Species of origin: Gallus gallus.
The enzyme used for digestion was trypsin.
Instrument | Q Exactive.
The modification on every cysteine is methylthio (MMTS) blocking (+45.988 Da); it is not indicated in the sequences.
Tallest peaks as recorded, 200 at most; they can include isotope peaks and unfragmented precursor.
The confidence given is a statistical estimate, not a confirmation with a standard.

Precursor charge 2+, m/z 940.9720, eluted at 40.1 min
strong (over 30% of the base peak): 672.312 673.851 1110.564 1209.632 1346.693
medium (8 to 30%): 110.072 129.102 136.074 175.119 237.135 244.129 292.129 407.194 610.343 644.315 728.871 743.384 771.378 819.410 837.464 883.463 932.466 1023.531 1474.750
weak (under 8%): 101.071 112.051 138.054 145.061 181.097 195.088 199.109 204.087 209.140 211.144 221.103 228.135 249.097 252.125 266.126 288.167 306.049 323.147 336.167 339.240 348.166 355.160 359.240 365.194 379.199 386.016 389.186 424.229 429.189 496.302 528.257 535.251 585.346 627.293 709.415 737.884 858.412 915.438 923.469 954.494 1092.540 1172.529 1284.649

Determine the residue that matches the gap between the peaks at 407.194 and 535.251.
The difference is 128.057, which corresponds to glutamine (Q), residue mass 128.059.

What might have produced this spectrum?
#1 SGVYQHVSGEQVGGHAIR: 0.99

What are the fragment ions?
[(101.071, "Q immonium"), (110.072, "H immonium"), (136.074, "Y immonium"), (145.061, "b2"), (175.119, "y1"), (195.088, "int(GH)"), (209.140, "int(HV-CO)"), (228.135, "int(QV)"), (237.135, "int(HV)"), (244.129, "b3"), (266.126, "int(QH)"), (292.129, "int(YQ)"), (323.147, "int(GGHA)"), (359.240, "y3"), (365.194, "int(QHV)"), (379.199, "a4"), (389.186, "b4-H2O"), (407.194, "b4"), (429.189, "int(YQH)"), (496.302, "y4"), (528.257, "int(VYQH)"), (535.251, "b5"), (610.343, "y6"), (627.293, "b12-H2O 2+"), (644.315, "a6"), (672.312, "b6"), (673.851, "y13 2+"), (709.415, "y7"), (728.871, "y14-H2O 2+"), (737.884, "y14 2+"), (743.384, "a7"), (771.378, "b7"), (819.410, "y15 2+"), (837.464, "y8"), (858.412, "b8"), (915.438, "b9"), (932.466, "precursor-NH3 2+"), (1023.531, "y10"), (1110.564, "y11"), (1172.529, "b11"), (1209.632, "y12"), (1346.693, "y13"), (1474.750, "y14")]

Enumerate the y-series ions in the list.
y1, y3, y4, y6, y7, y8, y10, y11, y12, y13, y14 and y15.

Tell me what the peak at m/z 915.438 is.
Ion: b9. m/z: 915.438. Corresponds to the first 9 residues (SGVYQHVSG), charge 1+.

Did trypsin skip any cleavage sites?
Zero missed sites.